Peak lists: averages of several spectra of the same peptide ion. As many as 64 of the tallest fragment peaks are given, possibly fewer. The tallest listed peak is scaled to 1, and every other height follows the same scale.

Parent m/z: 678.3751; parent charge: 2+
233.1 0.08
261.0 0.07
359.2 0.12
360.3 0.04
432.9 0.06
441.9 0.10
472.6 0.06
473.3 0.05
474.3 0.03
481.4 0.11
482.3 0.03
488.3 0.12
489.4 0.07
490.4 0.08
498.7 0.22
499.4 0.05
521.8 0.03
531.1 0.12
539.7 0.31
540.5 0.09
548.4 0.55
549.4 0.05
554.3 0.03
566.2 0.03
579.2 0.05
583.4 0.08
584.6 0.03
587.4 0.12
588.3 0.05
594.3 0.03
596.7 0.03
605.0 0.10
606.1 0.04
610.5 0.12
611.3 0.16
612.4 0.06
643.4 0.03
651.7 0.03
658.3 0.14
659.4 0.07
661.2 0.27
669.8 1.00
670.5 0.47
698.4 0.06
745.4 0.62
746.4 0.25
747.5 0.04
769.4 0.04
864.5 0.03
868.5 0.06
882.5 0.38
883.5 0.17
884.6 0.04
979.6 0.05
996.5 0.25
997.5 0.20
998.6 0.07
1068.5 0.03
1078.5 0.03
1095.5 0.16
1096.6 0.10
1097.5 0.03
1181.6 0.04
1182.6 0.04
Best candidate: FIVNHSAVEALR
Probability correct: 0.99
Competing matches: n/a
Modifications: none
Formula: C61H98N18O17
Share of listed intensity explained: 57%
Residues the ladder does not order: none
Fragment matches: 233.1 a2; 261.0 b2; 359.2 y3; 441.9 y8++; 474.3 b4; 488.3 y4; 498.7 y9++; 548.4 y10++; 583.4 a5; 587.4 y5; 588.3 y5 13C; 594.3 b5-NH3; 605.0 y11++; 611.3 b5; 612.4 b5 13C; 658.3 y6; 659.4 y6 13C; 698.4 b6; 745.4 y7; 746.4 y7 13C; 769.4 b7; 864.5 y8-H2O; 868.5 b8; 882.5 y8; 883.5 y8 13C; 996.5 y9; 997.5 b9; 998.6 b9 13C; 1068.5 b10; 1078.5 y10-NH3; 1095.5 y10; 1096.6 y10 13C; 1181.6 b11; 1182.6 b11 13C

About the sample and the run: Species of origin: Escherichia coli. Tandem mass spectra were obtained by CID. Low-resolution MS/MS; allow 0.5 m/z on fragment masses.